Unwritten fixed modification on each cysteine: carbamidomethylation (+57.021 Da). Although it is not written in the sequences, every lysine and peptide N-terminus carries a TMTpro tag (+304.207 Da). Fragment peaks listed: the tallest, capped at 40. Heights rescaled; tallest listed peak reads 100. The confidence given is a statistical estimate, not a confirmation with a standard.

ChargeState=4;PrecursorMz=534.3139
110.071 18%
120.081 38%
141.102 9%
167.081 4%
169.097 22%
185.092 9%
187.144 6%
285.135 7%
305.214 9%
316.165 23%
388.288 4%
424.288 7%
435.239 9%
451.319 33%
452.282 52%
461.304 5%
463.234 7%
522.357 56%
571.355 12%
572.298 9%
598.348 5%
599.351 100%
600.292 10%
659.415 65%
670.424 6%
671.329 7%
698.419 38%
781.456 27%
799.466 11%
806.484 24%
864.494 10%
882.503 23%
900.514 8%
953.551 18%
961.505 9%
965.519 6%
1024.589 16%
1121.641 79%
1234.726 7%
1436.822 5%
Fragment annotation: 451.319 [y(1)], 522.357 [y(2)], 659.415 [y(3)], 806.484 [y(4)], 953.551 [y(5)], 1024.589 [y(6)], 1121.641 [y(7)], 1234.726 [y(8)], 1436.822 [y(10)], 452.282 [b(1)], 599.351 [b(2)], 698.419 [b(3)], 799.466 [b(4)], 900.514 [b(5)], 781.456 [b(4)-18], 882.503 [b(5)-18], 424.288 [a(1)], 571.355 [a(2)], 670.424 [a(3)], 141.102 [int. PA-28], 169.097 [int. PA], 285.135 [int. FH], 316.165 [int. PAF], 463.234 [int. PAFF], 600.292 [int. PAFFH], 671.329 [int. PAFFHA], 110.071 [H immonium], 120.081 [F immonium], 305.214 [tag ion]
Candidates, best first: {"FFVTTLPAFFHAK": "secure, 99%"}
PTMs: only the fixed ones; Formula: C94[13C]14H158N18[15N]4O22; Monoisotopic mass: 2133.2272 Da; Explained intensity: 91%; Organism: Rattus norvegicus; Precursor neutral mass: 2133.226 Da

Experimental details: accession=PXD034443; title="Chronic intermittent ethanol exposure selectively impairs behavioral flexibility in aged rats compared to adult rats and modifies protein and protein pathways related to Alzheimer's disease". The sample derives from Rattus norvegicus. The sample: material: hippocampus; time: aged (70 weeks old at start); tmt mix: ethanol gavage and water gavage rats; fraction: 11. The sample was digested using trypsin. Measurements were performed with Q Exactive HF as the instrument.